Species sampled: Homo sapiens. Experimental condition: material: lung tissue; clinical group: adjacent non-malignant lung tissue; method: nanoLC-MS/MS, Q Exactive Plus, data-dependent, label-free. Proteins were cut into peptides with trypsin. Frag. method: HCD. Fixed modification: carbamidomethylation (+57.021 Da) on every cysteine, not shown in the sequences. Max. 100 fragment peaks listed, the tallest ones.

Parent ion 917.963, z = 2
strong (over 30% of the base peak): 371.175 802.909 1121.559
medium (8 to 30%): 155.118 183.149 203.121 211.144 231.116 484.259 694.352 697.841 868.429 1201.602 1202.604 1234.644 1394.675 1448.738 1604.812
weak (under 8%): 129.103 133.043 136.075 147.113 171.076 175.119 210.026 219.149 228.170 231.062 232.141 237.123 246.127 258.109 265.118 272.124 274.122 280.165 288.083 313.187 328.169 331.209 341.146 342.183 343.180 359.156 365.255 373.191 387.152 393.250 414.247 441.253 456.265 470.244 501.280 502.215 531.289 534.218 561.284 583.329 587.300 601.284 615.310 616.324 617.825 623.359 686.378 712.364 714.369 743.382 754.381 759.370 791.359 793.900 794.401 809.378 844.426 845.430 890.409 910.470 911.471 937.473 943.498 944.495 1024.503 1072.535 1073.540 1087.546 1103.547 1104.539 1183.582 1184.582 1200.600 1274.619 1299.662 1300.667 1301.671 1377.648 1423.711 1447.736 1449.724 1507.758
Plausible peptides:
1) VMPICLPSKDYAEVGR (leaning)
2) VMPICLPSKN[+0.9840]YAEVGR (doubtful)
Observed mass: 1833.911 Da
Fragment matches under the best match: y1 (175.119) | y2 (232.141) | y3 (331.209) | y5 (531.289) | y6 (694.352) | y7 (809.378) | y8 (937.473) | y9 (1024.503) | y10 (1121.559) | y10(2+) (561.284) | y11 (1234.644) | y11(2+) (617.825) | y12 (1394.675) | y12(2+) (697.841) | y13 (1507.758) | y13(2+) (754.381) | y14 (1604.812) | y14(2+) (802.909) | y15(2+) (868.429) | b2 (231.116) | b3 (328.169) | b4 (441.253) | b5 (601.284) | b6 (714.369) | y10-H2O (1103.547) | y10-NH3 (1104.539) | y12-NH3 (1377.648) | y14-H2O(2+) (793.900) | y14-NH3(2+) (794.401) | a2 (203.121) | a6 (686.378) | internal PI-CO (183.149) | internal PI (211.144) | internal IC-CO (246.127) | internal IC (274.122) | internal PSK (313.187) | internal MPI (342.183) | internal PIC (371.175) | internal PICL (484.259) | internal MPIC (502.215) | imm(C(cam)) (133.043) | imm(Y) (136.075)